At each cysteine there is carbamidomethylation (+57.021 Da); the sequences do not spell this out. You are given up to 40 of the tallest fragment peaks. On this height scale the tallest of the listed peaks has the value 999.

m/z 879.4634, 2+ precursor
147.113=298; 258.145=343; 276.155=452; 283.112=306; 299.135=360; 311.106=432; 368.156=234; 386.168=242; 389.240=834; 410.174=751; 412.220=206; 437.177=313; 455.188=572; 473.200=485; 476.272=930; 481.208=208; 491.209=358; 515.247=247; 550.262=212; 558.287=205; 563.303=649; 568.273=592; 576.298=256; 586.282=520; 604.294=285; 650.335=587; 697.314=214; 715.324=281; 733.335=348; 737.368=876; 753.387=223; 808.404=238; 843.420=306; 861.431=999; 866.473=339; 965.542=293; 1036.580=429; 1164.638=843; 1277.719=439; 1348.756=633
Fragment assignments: 283.112: a2, 311.106: b2, 410.174: b3, 481.208: b4, 753.387: y7, 866.473: y8, 965.542: y9, 1036.580: y10, 1164.638: y11, 1277.719: y12, 1348.756: y13
Putative peptide: M(ox)YVAIQAVLSLYASGR
Estimated confidence: 0.99
Modifications: oxidation on M1 | Chemical formula: C79H128N20O23S | Theoretical neutral mass: 1756.9182 Da | Explained intensity: 28% | Bonds covered: 8 of 15 | Neutral mass: 1756.912 Da | Order not fixed by the main ion series: M1-Y2, S10-R16

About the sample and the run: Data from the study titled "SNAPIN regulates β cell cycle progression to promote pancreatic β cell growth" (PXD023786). Source organism: Mus musculus. The sample: strain: Min6; material: pancreatic beta cell line cells; treatment: anti-Flag pull-down; extract: Flag immunoprecipitation eluate. Proteins were subjected to digestion with trypsin. The measurements used Orbitrap Fusion Lumos as the mass spectrometer and HCD for fragmentation.